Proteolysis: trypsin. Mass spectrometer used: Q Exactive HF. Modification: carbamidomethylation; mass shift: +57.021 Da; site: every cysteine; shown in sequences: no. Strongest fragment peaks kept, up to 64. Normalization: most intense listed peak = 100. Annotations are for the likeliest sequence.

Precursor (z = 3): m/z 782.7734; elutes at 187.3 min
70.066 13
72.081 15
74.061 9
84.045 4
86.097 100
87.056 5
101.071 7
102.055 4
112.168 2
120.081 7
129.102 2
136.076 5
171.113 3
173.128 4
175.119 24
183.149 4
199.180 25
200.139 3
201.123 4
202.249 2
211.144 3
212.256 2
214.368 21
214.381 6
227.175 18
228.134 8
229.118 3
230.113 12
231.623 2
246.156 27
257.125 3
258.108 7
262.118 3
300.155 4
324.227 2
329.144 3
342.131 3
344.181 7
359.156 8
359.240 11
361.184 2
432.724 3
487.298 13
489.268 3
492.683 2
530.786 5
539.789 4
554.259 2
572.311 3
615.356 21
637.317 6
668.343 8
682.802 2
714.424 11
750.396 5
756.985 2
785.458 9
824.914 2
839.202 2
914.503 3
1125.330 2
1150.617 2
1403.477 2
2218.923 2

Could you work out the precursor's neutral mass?
M = (m/z − 1.00728) × 3 = 2345.298 Da.

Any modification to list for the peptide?
No.

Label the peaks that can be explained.
P immonium (70.07), V immonium (72.08), T immonium (74.06), E-H2O immonium (84.05), L/I immonium (86.10), N immonium (87.06), Q immonium (101.07), E immonium (102.06), internal AV (171.11), y(1) (175.12), internal LP-CO (183.15), a(2) (199.18), internal LN-CO (200.14), internal LP (211.14), b(2) (227.18), internal LN (228.13), internal TQ (230.11), y(2) (246.16), internal QQ (257.13), internal QE (258.11), internal EAV (300.16), b(3) (324.23), internal QEA (329.14), internal TQE (359.16), y(3) (359.24), y(4) (487.30), y(10)++ (572.31), y(5) (615.36), internal PPEEAI (637.32), y(6) (714.42), b(7) (750.40), y(7) (785.46), y(8) (914.50)

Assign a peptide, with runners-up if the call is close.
{"LLPPEEAILNITQEAVQQLAR": "99%"}

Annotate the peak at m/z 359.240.
Identity of m/z 359.240: y(3) - the last 3 residues (LAR), charge 1+.

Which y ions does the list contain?
y1, y2, y3, y4, y5, y6, y7, y8 and y10.

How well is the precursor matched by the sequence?
The computed m/z is 782.7724; the error is therefore +1.2 ppm.